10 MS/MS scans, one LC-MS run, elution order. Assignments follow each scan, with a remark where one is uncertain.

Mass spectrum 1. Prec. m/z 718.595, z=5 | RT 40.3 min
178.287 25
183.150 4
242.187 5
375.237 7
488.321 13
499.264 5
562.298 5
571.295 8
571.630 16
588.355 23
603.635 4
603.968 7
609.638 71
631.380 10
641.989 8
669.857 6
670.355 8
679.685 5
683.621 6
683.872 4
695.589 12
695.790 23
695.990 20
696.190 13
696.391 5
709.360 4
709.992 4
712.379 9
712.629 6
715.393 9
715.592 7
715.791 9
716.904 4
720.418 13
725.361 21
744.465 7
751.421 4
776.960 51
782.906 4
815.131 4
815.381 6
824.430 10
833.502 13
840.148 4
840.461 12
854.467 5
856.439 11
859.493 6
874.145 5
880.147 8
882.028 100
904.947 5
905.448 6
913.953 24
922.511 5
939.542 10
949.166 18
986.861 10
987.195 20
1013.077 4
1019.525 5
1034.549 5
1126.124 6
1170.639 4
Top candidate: DVRQPEVKEEKPEFDPILLRPVDDLE[+14.0157]LTVR
Probability: 90%
Other possibilities: none in contention
Calculated mass: 3587.9199 Da
Intensity explained: 76%
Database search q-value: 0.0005
Neutral mass: 3587.939 Da
Explained peaks:
375.237,y3+
488.321,y4+
499.264,b4+
571.295,b14+++
588.355,y15+++
609.638,b15+++
631.380,y5+
641.989,b16+++
669.857,b11++
670.355,b11++ M+1
679.685,b17+++
695.589,y29^5
695.790,y29^5 M+1
695.990,y29^5 M+2
696.190,y29^5 M+3
720.418,y12++
725.361,b6+
744.465,y6+
776.960,y13++
782.906,b13++
824.430,b7+
833.502,y14++
856.439,b14++
859.493,y7+
882.028,y15++
904.947,b15-H2O++
905.448,b15-NH3++
913.953,b15++
922.511,y23+++
939.542,y16++
949.166,b24+++
986.861,b25+++
987.195,b25+++ M+1
1013.077,y17++
1034.549,b26+++
1126.124,y19++
1170.639,y10+

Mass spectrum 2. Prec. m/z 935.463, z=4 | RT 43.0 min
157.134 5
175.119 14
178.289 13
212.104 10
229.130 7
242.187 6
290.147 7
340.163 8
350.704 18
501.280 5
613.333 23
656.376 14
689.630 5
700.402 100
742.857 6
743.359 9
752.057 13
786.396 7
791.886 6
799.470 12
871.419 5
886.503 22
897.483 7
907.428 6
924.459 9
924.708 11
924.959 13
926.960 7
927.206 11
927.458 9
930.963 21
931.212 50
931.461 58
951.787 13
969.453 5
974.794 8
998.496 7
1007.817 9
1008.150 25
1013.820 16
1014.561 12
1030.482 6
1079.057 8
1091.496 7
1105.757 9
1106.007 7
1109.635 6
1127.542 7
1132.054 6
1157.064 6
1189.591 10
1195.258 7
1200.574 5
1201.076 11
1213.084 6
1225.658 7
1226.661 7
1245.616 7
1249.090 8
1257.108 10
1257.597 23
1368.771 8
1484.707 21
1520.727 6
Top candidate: GVSFEIEHVEKDNPPQDLIDLNPNQSVPTLVDR plus an aluminium ion in place of three protons (+23.958 Da), site not determined
Probability: 40%
Other possibilities: none in contention
Neutral mass: 3737.823 Da
Explained peaks:
175.119,y1+
212.104,int NP
290.147,y2+
340.163,int PNQ
350.704,y6++
613.333,y11++
700.402,y6+
742.857,b13++
743.359,b13++ M+1
799.470,y7+
886.503,y8+
930.963,parent-H2O++++
931.212,parent-NH3++++
931.461,parent-NH3++++ M+1
951.787,b25+++
998.496,b9+
1013.820,b27+++
1014.561,y9+
1127.542,b10+
1200.574,b21++
1201.076,b21++ M+1
1225.658,y11+
1226.661,y11+ M+1
1249.090,b22-NH3++
1257.597,b22++
1484.707,b13+

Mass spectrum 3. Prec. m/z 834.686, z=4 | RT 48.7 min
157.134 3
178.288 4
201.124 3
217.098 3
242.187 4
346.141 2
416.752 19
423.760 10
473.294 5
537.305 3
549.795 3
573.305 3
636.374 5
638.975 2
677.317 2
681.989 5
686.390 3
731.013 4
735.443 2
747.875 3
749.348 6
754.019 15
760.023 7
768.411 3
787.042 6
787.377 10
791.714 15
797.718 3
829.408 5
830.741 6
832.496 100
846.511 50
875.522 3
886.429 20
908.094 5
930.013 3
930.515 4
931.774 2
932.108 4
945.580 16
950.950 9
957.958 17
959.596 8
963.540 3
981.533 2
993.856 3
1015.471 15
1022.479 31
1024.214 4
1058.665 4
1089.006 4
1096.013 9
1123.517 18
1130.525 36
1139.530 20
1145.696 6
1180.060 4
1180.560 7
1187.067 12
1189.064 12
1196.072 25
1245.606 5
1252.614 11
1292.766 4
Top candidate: VMVTSHLGRPTEGEYNE[+14.0157]EFSLLPVVNYLK
Probability: 45%
Other possibilities: VMVTSHLGRPTEGEYNEE[+14.0157]FSLLPVVNYLK (45%)
The peaks do not settle the modification site.
Neutral mass: 3334.715 Da
Explained peaks for the leading candidate:
201.124,int VT
242.187,y2-H2O+
416.752,y7++
473.294,y8++
537.305,y4+
573.305,int PVVNY
636.374,y5+
638.975,b17+++
681.989,b18+++
686.390,int PVVNYL
731.013,b19+++
735.443,y6+
747.875,b14++
760.023,b20+++
768.411,b7+
797.718,b21+++
829.408,b15++
832.496,y7+
886.429,b16++
945.580,y8+
957.958,b17++
981.533,b9+
1022.479,b18++
1058.665,y9+
1096.013,b19++
1130.525,b20-H2O++
1139.530,b20++
1145.696,y10+
1187.067,b21-H2O++
1196.072,b21++
1252.614,b22++
1292.766,y11+

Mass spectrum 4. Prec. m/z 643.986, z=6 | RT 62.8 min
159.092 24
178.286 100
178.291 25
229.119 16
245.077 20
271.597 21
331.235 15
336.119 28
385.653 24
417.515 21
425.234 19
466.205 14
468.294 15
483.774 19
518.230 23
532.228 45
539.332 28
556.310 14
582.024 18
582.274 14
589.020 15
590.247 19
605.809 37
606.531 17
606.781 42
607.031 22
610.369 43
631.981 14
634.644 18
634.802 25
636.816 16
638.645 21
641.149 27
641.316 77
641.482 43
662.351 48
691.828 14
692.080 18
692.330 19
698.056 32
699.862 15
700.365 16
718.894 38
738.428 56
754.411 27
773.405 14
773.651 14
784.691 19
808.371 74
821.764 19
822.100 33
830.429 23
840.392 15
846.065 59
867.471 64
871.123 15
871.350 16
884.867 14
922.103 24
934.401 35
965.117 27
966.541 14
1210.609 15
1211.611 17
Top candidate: M[+15.9949]S[-18.0106]MGHEVVGHWFNEEVKENLALLDEVEQAAHALK
Probability: 35%
Other possibilities: MS[-18.0106]M[+15.9949]GHEVVGHWFNEEVKENLALLDEVEQAAHALK (30%); M[+15.9949]SMGHE[-18.0106]VVGHWFNEEVKENLALLDEVEQAAHALK (20%)
The peaks do not settle the modification site.
Neutral mass: 3857.872 Da
Explained peaks for the leading candidate:
159.092,imm W
229.119,int EV
245.077,int DE
271.597,b5++
331.235,y3+
336.119,b6++
385.653,b7++
425.234,y8-H2O++
466.205,b12+++
468.294,y4+
483.774,y9++
532.228,b10++
539.332,y5+
590.247,b15+++
605.809,y11++
610.369,y6+
641.149,parent-NH3^6
641.316,parent-NH3^6 M+1
641.482,parent-NH3^6 M+2
662.351,y12++
718.894,y13++
738.428,y7+
754.411,y14++
784.691,b20+++
808.371,b21+++
821.764,y22+++
822.100,y22+++ M+1
846.065,b22+++
867.471,y8+
884.867,b15++
922.103,b24+++
934.401,b16++
965.117,b25+++
966.541,y9+
1210.609,y11+
1211.611,y11+ M+1

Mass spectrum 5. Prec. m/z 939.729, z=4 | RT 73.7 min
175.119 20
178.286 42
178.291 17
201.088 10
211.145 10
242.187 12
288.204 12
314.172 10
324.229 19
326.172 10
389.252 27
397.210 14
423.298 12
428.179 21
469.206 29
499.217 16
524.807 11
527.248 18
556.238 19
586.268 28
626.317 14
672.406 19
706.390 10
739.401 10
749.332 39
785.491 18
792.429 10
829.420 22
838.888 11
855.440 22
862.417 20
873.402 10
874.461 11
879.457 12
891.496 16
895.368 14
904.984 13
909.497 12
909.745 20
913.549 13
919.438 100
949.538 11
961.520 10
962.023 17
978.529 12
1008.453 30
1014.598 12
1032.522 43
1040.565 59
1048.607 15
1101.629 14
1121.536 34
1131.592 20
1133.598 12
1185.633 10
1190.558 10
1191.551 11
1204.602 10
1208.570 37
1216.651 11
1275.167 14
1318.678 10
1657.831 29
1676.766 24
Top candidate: ALMM[+31.9898]STNNILSPANGEPIIVPSQDVVLGLYYM[+15.9949]TR
Probability: 20%
Other possibilities: ALM[+31.9898]MSTNNILSPANGEPIIVPSQDVVLGLYYM[+15.9949]TR (20%)
The peaks do not settle the modification site.
Neutral mass: 3754.887 Da
Explained peaks for the leading candidate:
175.119,y1+
211.145,int PI
314.172,int DVV
324.229,int PII
397.210,int GEPI
423.298,int PIIV
428.179,int PSQD
469.206,int PANGE
527.248,int PSQDV
586.268,y4+
626.317,int PSQDVV
749.332,y5+
829.420,y14++
855.440,y7-CH4SO+
862.417,y6+
895.368,b8+
919.438,y7+
1008.453,b9+
1032.522,y8+
1040.565,y18++
1121.536,b10+
1131.592,y9+
1133.598,y20++
1190.558,b11-H2O+
1191.551,b11-NH3+
1208.570,b11+
1657.831,y14+
1676.766,b16+

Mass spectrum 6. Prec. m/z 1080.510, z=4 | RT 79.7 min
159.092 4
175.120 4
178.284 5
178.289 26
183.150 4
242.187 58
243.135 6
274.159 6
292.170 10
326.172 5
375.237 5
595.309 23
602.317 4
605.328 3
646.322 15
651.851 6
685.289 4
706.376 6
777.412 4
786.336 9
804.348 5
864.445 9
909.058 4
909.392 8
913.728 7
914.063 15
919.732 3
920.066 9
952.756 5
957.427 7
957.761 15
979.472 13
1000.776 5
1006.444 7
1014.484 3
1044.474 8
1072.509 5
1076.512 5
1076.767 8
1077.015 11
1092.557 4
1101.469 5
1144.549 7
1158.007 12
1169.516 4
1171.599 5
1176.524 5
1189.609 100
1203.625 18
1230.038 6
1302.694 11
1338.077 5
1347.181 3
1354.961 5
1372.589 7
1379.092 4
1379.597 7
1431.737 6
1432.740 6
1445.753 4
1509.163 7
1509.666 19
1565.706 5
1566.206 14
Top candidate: none found
Neutral mass: 4318.011 Da

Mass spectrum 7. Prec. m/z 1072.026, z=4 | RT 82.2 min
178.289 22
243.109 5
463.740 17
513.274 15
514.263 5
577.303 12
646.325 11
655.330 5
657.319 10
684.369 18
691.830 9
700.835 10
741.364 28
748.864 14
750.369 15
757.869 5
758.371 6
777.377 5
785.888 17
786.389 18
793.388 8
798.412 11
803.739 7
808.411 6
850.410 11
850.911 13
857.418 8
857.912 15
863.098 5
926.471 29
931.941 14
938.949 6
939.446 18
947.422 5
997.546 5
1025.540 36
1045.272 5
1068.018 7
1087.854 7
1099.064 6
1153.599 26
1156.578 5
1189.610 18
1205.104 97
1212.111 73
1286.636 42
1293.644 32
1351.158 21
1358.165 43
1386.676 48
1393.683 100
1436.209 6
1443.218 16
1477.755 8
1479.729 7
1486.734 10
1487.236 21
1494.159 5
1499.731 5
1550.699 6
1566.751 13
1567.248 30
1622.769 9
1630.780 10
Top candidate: unidentified
Neutral mass: 4284.075 Da

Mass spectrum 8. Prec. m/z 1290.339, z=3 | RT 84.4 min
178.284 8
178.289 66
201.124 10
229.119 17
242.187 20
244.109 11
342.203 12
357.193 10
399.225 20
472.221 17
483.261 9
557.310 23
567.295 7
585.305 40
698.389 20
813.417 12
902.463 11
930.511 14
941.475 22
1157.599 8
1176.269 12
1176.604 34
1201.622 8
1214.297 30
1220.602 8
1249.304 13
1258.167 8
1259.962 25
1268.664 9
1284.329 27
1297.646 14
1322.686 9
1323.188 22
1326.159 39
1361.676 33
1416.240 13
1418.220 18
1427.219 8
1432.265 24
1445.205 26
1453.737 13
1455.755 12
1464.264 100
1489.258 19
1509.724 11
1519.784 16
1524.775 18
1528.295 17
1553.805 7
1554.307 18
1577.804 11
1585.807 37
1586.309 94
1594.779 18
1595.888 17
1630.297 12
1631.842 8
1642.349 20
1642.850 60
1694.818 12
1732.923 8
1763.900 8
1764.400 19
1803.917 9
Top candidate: DLIGWIDQPSVELSNALM[+15.9949]HHPDINLILATGGPGMVK at M+1
Probability: 85%
Other possibilities: none in contention
Calculated mass: 3866.9699 Da
Intensity explained: 62%
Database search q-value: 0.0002
Neutral mass: 3867.995 Da (M+1 peak)
Explained peaks:
201.124,a2+
229.119,b2+
342.203,b3+
357.193,int IGW
399.225,b4+
472.221,int GWID
557.310,a5+
567.295,b5-H2O+
585.305,b5+
698.389,b6+
813.417,b7+
930.511,y10+
941.475,b8+
1176.269,y33+++
1176.604,y33+++ M+1
1201.622,y23++
1258.167,y24++
1268.664,parent-CH4SO+++
1284.329,parent-NH3+++
1322.686,y25++
1323.188,y25++ M+1
1432.265,y28-CH4SO++
1455.755,y28-NH3++
1464.264,y28++
1519.784,y29-NH3++
1528.295,y29++
1553.805,y30-CH4SO++
1554.307,y30-CH4SO++ M+1
1585.807,y30++
1586.309,y30++ M+1
1595.888,y16+
1631.842,b30-H2O++
1642.349,y31++
1642.850,y31++ M+1
1763.900,y33++
1764.400,y33++ M+1

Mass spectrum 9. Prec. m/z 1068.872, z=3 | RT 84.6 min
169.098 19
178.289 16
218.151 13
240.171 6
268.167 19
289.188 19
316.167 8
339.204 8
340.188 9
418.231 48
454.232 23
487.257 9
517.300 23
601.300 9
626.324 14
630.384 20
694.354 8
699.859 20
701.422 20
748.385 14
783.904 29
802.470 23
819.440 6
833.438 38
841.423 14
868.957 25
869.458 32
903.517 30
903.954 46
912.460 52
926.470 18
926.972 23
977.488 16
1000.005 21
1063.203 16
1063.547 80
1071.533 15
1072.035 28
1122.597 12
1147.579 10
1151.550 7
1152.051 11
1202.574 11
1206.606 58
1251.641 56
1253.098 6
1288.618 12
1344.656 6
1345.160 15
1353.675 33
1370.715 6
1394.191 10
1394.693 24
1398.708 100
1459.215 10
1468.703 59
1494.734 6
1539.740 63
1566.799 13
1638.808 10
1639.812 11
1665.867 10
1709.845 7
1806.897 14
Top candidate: LDGASLHFAPLEFPAVADFE[+14.0157]C[+57.0215]TTALVEAAK
Probability: 90%
Other possibilities: none in contention
Calculated mass: 3203.5849 Da
Intensity explained: 94%
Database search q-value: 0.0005
Neutral mass: 3203.594 Da
Explained peaks:
169.098,int AP
218.151,y2+
268.167,int PAV
289.188,y3+
316.167,int FAP
339.204,int PAVA
340.188,int PLE
418.231,y4+
454.232,int PAVAD
487.257,int PLEF
517.300,y5+
601.300,int PAVADF
626.324,b12++
630.384,y6+
694.354,b7+
699.859,b13++
701.422,y7+
748.385,b14++
783.904,b15++
802.470,y8+
833.438,b16++
841.423,b8+
868.957,b17++
869.458,b17++ M+1
903.517,y9+
903.954,y17++
912.460,b9+
926.470,b18++
926.972,b18++ M+1
977.488,y18++
1000.005,b19++
1063.203,parent-NH3+++
1063.547,y10+
1071.533,b20++
1072.035,b20++ M+1
1122.597,b11+
1151.550,b21++
1152.051,b21++ M+1
1206.606,y11+
1251.641,b12+
1344.656,b25++
1345.160,b25++ M+1
1353.675,y12+
1370.715,a13+
1394.191,b26++
1394.693,b26++ M+1
1398.708,b13+
1468.703,y13+
1539.740,y14+
1566.799,b15+
1638.808,y15+
1639.812,y15+ M+1
1665.867,b16+
1709.845,y16+
1806.897,y17+

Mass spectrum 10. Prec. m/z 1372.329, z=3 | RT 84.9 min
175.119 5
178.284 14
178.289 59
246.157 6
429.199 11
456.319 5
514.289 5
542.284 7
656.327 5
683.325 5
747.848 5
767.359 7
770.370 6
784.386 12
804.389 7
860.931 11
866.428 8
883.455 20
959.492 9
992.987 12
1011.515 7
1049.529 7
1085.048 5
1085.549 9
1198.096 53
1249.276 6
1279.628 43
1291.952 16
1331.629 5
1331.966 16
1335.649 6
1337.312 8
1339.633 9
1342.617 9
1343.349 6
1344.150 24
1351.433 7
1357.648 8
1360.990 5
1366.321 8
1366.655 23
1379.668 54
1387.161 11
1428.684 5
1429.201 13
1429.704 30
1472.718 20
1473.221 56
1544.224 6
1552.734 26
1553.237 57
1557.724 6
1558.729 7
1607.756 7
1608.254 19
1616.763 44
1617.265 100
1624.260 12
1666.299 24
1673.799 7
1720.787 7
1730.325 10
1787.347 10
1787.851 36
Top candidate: unidentified
Neutral mass: 4113.965 Da

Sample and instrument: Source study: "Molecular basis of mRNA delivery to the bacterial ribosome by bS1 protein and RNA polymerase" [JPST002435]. The biological material was derived from Escherichia coli. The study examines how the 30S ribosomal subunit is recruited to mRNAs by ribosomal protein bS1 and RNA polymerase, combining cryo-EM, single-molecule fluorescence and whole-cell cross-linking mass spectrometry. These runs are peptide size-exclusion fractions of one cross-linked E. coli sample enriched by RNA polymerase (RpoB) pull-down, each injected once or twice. Sample conditions: fraction: peptide SEC fraction 5. Digestion of the proteins employed trypsin. Fragmentation: HCD; instrument: Orbitrap Fusion Lumos.